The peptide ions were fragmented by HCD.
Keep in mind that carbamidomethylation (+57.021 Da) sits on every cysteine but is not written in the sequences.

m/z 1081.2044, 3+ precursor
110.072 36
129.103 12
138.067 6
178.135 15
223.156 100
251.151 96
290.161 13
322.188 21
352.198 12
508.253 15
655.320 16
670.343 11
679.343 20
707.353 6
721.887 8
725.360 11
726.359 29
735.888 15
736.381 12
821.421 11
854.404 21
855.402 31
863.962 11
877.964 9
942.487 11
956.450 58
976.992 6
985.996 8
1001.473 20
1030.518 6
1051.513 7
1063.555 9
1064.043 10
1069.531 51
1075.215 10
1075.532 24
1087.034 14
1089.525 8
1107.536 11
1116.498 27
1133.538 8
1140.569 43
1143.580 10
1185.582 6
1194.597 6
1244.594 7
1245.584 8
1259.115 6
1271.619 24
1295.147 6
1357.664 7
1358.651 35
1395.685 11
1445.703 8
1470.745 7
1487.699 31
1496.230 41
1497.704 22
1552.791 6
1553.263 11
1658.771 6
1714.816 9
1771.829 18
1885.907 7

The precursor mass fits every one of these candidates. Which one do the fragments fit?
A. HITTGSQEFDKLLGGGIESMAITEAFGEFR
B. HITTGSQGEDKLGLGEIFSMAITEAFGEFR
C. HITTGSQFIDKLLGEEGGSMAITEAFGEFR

A; HITTGSQEFDKLLGGGIESMAITEAFGEFR. Matched b and y ion counts: 35 for A, 22 for B and 23 for C.

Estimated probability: 99%
What each peak is:
Imm-H 110.072
a2 223.156
b2 251.151
y2 322.188
b3 352.198
y4 508.253
y5 655.320
b12-H2O(2+) 670.343
b12(2+) 679.343
b7-H2O 707.353
b7 725.360
y6 726.359
b13(2+) 735.888
b16(2+) 821.421
b8 854.404
y7 855.402
b17(2+) 877.964
b18(2+) 942.487
y8 956.450
b19-H2O(2+) 976.992
b19(2+) 985.996
b9 1001.473
b20(2+) 1051.513
y20(2+) 1063.555
y9 1069.531
prec-NH3(3+) 1075.532
b21(2+) 1087.034
b10 1116.498
y10 1140.569
b22(2+) 1143.580
b23-NH3(2+) 1185.582
y22(2+) 1194.597
b11 1244.594
y23(2+) 1259.115
y11 1271.619
b12 1357.664
y12 1358.651
y27(2+) 1445.703
y13 1487.699
y28(2+) 1496.230
y16 1714.816
y17 1771.829